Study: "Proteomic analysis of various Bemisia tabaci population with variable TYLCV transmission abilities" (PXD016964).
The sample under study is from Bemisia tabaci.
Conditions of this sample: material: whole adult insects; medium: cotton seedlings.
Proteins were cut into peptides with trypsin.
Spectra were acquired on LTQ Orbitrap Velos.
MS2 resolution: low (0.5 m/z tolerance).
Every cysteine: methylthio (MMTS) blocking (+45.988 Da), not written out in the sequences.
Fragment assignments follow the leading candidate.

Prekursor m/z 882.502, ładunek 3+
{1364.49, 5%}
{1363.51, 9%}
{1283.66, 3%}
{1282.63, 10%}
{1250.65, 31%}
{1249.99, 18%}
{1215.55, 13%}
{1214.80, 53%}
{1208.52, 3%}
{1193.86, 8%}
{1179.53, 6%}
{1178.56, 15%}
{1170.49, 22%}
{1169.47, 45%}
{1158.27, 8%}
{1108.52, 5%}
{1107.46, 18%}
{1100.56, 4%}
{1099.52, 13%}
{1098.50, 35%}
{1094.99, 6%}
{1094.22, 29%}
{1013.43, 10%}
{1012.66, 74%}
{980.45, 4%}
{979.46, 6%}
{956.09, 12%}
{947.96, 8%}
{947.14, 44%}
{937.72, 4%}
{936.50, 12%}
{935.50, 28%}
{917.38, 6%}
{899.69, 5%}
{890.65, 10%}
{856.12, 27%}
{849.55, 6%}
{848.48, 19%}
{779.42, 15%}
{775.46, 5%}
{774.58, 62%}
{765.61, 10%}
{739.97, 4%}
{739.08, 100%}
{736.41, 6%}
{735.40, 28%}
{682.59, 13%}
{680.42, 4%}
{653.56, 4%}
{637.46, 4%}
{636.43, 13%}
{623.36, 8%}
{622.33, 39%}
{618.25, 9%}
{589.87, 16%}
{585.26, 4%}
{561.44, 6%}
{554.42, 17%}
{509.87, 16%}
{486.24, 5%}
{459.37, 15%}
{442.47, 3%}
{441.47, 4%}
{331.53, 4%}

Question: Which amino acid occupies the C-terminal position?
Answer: K (lysine).

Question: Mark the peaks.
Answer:
459.37  y4
622.33  y5 +Y
735.40  y6 +I
848.48  y7 +L
935.50  y8 +S
1098.50  y9 +Y
1169.47  y10 +A
585.26  y10(2+)
1282.63  y11 +I
680.42  b6
779.42  b7 +V
979.46  b9 +VT
1107.46  b11 +GA
554.42  b11(2+)
1178.56  b12 +A
589.87  b12(2+)
618.25  b13(2+) +G
682.59  b14(2+) +Q
739.08  b15(2+) +I
774.58  b16(2+) +A
856.12  b17(2+) +Y
899.69  b18(2+) +S
956.09  b19(2+) +L
1012.66  b20(2+) +I
1094.22  b21(2+) +Y
1158.27  b22(2+) +Q
1214.80  b23(2+) +L
1250.65  b24(2+) +A
765.61  b16-H2O(2+)
890.65  b18-H2O(2+)
947.14  b19-H2O(2+)
623.36  y5 isotope
736.41  y6 isotope
849.55  y7 isotope
936.50  y8 isotope
980.45  b9 isotope
1099.52  y9 isotope
1108.52  b11 isotope
1170.49  y10 isotope
1179.53  b12 isotope
1283.66  y11 isotope

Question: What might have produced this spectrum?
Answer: [Acetyl]-AEPIKVVVTGAAGQIAYSLIYQLAK
Assignment confidence: high

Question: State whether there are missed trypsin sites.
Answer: It contains 1, located after K5.

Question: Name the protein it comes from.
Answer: Malate dehydrogenase (BEMITA_LOCUS5247, A0A7S5HG12), residues 2 to 26.

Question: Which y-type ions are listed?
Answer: y4, y5, y6, y7, y8, y9, y10 and y11.